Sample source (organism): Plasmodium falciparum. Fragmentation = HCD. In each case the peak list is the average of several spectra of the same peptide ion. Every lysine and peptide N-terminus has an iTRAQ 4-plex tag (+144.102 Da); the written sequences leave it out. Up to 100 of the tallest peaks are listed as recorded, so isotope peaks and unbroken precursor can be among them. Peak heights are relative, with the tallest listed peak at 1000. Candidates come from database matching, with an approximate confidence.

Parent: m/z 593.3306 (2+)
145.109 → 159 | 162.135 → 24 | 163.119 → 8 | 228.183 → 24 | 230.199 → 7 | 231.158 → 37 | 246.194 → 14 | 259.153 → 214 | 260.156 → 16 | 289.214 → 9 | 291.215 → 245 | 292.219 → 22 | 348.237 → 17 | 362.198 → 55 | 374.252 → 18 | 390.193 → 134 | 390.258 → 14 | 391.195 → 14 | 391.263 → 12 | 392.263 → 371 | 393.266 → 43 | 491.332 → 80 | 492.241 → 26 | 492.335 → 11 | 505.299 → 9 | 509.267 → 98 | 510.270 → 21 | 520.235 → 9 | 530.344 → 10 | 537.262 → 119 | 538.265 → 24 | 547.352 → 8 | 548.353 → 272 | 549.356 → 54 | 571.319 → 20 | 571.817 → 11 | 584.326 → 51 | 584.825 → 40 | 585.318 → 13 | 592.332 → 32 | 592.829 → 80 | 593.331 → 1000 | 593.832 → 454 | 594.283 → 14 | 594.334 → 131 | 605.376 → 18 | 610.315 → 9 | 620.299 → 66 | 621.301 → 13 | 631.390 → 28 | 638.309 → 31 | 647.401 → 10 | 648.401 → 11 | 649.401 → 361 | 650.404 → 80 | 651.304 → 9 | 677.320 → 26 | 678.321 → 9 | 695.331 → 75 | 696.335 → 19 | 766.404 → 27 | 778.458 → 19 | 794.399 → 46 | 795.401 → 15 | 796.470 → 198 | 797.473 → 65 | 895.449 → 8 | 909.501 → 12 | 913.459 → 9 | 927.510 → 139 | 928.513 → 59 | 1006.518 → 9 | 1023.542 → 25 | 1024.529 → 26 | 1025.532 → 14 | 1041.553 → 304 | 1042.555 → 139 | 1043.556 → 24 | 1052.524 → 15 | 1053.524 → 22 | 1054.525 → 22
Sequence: NMFTGVTK
How sure: 0.99
PTMs: only the fixed ones
Cleavages seen: 7 of 7
Order not fixed by the main ion series: none
Matched peaks:
145.109,intact tag
231.158,a1
259.153,b1
260.156,b1+i
291.215,y1
292.219,y1+i
362.198,a2
374.252,y2-H2O
390.193,b2
391.195,b2+i
392.263,y2
393.266,y2+i
491.332,y3
492.335,y3+i
509.267,a3
510.270,a3+i
520.235,b3-NH3
530.344,y4-H2O
537.262,b3
538.265,b3+i
548.353,y4
549.356,y4+i
584.326,p-H2O²⁺
584.825,p-H2O²⁺+i
585.318,p-H2O²⁺+2i
593.331,p²⁺
593.832,p²⁺+i
594.334,p²⁺+2i
610.315,a4
620.299,b4-H2O
621.301,b4-H2O+i
631.390,y5-H2O
638.309,b4
649.401,y5
650.404,y5+i
677.320,b5-H2O
678.321,b5-H2O+i
695.331,b5
696.335,b5+i
766.404,a6
778.458,y6-H2O
794.399,b6
795.401,b6+i
796.470,y6
797.473,y6+i
895.449,b7
909.501,y7-H2O
927.510,y7
928.513,y7+i